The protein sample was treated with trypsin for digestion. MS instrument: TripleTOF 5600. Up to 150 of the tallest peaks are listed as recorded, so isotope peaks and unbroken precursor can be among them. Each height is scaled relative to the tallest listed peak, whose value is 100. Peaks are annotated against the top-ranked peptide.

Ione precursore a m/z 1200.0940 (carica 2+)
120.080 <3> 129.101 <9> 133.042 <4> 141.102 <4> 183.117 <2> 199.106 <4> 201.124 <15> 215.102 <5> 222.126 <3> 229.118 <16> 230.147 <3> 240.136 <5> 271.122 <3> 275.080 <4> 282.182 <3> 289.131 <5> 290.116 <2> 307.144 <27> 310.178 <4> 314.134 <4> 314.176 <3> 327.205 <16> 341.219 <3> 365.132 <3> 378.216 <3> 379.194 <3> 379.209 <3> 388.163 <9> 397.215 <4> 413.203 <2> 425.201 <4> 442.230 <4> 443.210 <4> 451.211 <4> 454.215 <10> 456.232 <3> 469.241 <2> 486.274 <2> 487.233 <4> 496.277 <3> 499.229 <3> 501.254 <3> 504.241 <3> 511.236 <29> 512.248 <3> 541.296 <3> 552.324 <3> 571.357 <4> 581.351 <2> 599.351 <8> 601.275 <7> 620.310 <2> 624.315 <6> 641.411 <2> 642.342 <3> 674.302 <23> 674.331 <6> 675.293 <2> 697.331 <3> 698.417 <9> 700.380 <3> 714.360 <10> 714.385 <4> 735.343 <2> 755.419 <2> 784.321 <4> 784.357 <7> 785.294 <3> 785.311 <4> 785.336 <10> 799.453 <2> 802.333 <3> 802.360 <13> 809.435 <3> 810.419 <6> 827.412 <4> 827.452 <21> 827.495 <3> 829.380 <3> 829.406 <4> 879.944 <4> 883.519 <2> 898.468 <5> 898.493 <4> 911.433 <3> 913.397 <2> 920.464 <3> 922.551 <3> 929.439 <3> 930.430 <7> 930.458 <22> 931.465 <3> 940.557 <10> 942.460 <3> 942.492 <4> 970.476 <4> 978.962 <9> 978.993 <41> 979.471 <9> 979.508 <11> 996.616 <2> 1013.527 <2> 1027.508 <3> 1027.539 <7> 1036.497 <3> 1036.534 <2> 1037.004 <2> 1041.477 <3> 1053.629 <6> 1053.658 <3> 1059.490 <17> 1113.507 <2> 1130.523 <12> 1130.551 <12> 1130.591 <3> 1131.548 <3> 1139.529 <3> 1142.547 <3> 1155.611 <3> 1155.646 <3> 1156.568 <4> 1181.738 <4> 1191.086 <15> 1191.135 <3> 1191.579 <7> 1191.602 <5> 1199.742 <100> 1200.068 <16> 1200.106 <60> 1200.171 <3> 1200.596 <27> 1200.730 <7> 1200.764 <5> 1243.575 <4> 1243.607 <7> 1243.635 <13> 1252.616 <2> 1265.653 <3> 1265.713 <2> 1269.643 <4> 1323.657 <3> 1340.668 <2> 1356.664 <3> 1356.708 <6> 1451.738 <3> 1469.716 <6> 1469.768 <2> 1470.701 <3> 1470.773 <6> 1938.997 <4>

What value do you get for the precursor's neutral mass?
2398.173 Da, obtained as 2 × (m/z − 1.00728).

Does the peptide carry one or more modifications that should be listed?
Yes, it carries carbamidomethylation on C8 and carbamidomethylation on C19.

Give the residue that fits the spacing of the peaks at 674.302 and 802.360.
Here the gap is 128.058, a match for glutamine (Q) with its residue mass of 128.059.

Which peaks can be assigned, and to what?
978.993 y16(2+), 511.236 y4, 307.144 y2, 674.302 y5, 930.458 y7, 1059.490 y8, 229.118 b2, 327.205 int PTK, 1191.086 p-H2O(2+), 201.124 a2, 802.360 y6, 1130.523 y9, 714.360 int PTKC(cam)NL, 785.336 y6-NH3, 454.215 y3, 388.163 int C(cam)NL, 129.101 y1-H2O, 1243.607 y10, 1191.579 p-H2O(2+)+i, 601.275 int PTKC(cam)N, 1469.716 b13, 1470.773 y12, 1356.708 y11, 1191.602 p-NH3(2+), 215.102 int VD, 289.131 y2-H2O, 310.178 b3-H2O, 1938.997 y16-H2O, 199.106 int PT, 487.233 int PTKC(cam), 314.134 int DPT, 275.080 int C(cam)N, 442.230 int DPTK, 879.944 y14(2+), 425.201 b4-H2O, 1156.568 b10, 443.210 b4, 1269.643 b11, 133.042 C(cam) immonium, 970.476 y16-NH3(2+), 1036.497 y17(2+), 911.433 b8-H2O, 931.465 y7+i, 1027.508 y17-H2O(2+), 365.132 int GFC(cam), 501.254 int C(cam)NLL, 120.080 F immonium, 1139.529 b10-NH3, 341.219 int NLL, 929.439 b8, 1323.657 b12-NH3, 1451.738 b13-H2O, 1041.477 y8-H2O, 1037.004 y17(2+)+i, 1340.668 b12, 1113.507 y9-NH3, 290.116 y2-NH3, 413.203 int VDPT, 1252.616 b11-NH3

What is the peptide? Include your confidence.
  EVVDPTKC(cam)NLLAEKQYGFC(cam)K, very high, 99%